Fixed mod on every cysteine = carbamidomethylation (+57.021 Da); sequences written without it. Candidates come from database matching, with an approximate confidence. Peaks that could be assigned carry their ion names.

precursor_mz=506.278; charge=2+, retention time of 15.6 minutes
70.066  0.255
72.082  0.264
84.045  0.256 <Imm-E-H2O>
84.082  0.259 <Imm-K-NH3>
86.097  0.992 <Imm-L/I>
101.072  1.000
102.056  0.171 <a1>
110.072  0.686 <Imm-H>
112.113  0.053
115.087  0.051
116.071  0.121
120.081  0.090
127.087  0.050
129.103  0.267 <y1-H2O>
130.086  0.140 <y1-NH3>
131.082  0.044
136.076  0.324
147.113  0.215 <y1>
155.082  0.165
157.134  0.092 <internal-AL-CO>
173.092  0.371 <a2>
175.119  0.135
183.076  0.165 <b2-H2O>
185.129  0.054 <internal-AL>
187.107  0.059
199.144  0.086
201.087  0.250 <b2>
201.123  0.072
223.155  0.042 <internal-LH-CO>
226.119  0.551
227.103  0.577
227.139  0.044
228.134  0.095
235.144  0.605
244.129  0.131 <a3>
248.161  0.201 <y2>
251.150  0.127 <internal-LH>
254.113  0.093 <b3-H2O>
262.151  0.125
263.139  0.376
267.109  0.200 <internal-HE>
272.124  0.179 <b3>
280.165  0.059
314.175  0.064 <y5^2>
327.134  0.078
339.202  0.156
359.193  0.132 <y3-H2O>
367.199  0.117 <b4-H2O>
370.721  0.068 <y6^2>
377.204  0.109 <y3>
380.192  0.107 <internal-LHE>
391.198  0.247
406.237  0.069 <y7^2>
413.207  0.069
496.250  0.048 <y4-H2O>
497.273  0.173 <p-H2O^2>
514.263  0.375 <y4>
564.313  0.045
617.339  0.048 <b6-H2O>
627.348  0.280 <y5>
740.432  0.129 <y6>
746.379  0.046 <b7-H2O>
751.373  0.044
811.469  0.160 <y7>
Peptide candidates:
#1 EAALLHETK - confident, 99%
Matched intensity: 54% | Backbone bonds with an ion: 7 of 8 | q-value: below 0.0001 | From protein: Adventurous gliding motility protein AgmK (agmK, Q1D2V1) | Location: 954-962 | Protein's organism: Myxococcus xanthus | Order not fixed by the main ion series: E1-A2

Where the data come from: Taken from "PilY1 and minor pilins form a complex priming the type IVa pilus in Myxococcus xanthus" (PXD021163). The sample analysed here came from Myxococcus xanthus DK 1622. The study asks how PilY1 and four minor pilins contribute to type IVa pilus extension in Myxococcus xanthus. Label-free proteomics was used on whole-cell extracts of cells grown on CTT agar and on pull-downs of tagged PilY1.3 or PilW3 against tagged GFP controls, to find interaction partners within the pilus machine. Experimental condition: strain: DK1622 derivative. Enzymatic digestion was performed using trypsin. The peptides were measured on Q Exactive.